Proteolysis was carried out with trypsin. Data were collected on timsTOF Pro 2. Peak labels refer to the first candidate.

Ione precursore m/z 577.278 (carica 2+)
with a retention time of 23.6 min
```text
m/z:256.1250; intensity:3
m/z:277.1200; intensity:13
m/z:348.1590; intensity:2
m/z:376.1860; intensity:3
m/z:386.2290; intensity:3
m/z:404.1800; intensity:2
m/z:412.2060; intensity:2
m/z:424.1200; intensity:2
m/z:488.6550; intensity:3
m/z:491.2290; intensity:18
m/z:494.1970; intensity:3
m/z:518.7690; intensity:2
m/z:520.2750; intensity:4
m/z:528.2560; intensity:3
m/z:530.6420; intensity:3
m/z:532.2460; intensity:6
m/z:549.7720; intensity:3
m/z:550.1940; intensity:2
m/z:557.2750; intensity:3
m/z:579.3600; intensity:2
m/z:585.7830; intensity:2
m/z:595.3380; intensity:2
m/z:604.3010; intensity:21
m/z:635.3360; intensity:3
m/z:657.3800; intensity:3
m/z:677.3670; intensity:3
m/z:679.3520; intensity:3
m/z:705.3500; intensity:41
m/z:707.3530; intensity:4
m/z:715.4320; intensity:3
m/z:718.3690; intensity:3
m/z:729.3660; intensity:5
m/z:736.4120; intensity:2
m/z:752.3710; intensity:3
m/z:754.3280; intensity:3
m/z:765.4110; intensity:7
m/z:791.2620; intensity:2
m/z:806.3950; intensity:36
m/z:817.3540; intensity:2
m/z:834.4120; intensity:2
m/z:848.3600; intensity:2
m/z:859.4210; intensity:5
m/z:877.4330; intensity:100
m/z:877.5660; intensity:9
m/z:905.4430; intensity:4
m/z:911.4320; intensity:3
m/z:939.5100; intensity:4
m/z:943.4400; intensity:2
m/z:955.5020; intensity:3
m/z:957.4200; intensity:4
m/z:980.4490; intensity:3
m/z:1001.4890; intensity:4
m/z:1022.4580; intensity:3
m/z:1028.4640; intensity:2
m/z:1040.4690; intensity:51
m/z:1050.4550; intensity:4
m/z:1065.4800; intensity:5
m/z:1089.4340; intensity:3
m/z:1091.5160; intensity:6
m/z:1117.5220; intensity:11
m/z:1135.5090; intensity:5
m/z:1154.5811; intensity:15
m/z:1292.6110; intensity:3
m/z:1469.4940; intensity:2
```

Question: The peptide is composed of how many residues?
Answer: Peptide length = 10 residues.

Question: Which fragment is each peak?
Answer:
ion	m/z
y8	877.4330
y9	1040.4690
y6	705.3500
y7	806.3950
y5	604.3010
b2	277.1200
b5-H2O	532.2460
y8-H2O	859.4210
y9-H2O	1022.4580
b3	348.1590

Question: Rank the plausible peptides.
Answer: IM(+31.99)ATTIDNSR [highly likely]